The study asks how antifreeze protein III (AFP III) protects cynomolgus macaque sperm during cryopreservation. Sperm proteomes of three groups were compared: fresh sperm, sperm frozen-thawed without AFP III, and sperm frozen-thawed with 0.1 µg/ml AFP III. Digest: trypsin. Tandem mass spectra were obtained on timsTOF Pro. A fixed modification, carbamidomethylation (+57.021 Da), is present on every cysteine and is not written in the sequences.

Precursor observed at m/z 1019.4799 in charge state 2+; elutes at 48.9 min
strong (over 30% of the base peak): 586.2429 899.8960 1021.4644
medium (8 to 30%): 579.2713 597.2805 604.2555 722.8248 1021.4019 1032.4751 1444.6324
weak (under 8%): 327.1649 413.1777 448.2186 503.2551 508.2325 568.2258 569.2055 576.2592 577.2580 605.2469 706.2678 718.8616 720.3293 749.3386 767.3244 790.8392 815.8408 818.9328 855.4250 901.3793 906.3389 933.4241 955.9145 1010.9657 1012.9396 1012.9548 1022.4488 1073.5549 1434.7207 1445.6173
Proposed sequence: GSDASSVPYTLDQGTMALPK [about even]
Measured neutral mass: 2036.945 Da
Fragment annotation:
576.2592 a7
586.2429 b7-H2O
604.2555 b7
1010.9657 p-NH3++
1073.5549 y10
1434.7207 y13